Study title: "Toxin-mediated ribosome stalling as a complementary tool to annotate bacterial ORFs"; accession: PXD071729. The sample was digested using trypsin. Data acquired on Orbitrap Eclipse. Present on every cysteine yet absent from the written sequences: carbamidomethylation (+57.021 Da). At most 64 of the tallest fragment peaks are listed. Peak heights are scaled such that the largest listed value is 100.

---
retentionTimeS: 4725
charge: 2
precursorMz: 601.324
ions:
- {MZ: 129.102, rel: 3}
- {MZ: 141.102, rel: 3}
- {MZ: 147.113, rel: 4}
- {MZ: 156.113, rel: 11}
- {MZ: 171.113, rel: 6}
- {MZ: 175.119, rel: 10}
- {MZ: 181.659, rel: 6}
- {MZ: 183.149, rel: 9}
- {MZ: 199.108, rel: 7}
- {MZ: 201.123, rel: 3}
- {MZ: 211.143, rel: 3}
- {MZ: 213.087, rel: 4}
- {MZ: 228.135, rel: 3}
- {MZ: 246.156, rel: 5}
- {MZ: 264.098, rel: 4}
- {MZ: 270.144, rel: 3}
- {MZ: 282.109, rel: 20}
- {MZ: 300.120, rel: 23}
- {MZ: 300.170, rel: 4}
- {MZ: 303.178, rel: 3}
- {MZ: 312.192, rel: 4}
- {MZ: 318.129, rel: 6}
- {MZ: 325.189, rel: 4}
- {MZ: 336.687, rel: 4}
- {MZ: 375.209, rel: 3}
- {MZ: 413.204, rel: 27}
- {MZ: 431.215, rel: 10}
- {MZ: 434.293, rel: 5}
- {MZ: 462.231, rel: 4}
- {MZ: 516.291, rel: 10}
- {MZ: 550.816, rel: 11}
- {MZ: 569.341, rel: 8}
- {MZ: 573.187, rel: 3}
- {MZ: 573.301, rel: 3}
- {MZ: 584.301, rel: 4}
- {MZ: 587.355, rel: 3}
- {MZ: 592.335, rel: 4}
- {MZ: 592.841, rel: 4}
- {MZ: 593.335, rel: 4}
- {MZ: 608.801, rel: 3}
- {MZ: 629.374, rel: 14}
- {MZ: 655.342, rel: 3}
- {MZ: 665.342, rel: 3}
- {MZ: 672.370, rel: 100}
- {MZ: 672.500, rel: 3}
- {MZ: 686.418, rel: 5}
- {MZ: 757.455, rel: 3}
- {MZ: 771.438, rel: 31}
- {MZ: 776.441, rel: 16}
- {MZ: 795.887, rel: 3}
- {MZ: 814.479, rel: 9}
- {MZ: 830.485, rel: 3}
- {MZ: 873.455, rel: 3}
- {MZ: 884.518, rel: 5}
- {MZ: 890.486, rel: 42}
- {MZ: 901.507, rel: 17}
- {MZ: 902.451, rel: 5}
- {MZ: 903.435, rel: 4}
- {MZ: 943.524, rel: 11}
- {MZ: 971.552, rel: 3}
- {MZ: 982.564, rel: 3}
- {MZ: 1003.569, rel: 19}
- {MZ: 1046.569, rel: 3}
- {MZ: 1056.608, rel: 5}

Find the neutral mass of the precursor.
By the relation M = (m/z − 1.00728) × 2, M is 1200.633 Da.

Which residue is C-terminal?
R, arginine.

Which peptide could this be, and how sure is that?
(+42.01)-TSSLVPISEAR
Posterior probability: 99%
Alternatives: n/a

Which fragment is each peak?
| m/z | ion |
|---|---|
| 175.119 | y1 |
| 183.149 | internal-PI-CO |
| 201.123 | internal-SL |
| 211.143 | internal-PI |
| 213.087 | b2-H2O |
| 246.156 | y2 |
| 300.120 | b3-H2O |
| 318.129 | b3 |
| 336.687 | y6 2+ |
| 413.204 | b4-H2O |
| 431.215 | b4 |
| 462.231 | y4 |
| 655.342 | y6-NH3 |
| 672.370 | y6 |
| 771.438 | y7 |
| 884.518 | y8 |
| 971.552 | y9 |

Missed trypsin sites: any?
None.

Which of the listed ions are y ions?
y1, y2, y4, y6, y7, y8 and y9.

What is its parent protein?
Putative antitoxin Rv0268c (Rv0268c, P95225), residues 86 to 96.

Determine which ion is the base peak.
m/z 672.370 corresponds to y6, i.e. the last 6 residues (PISEAR), charge 1+.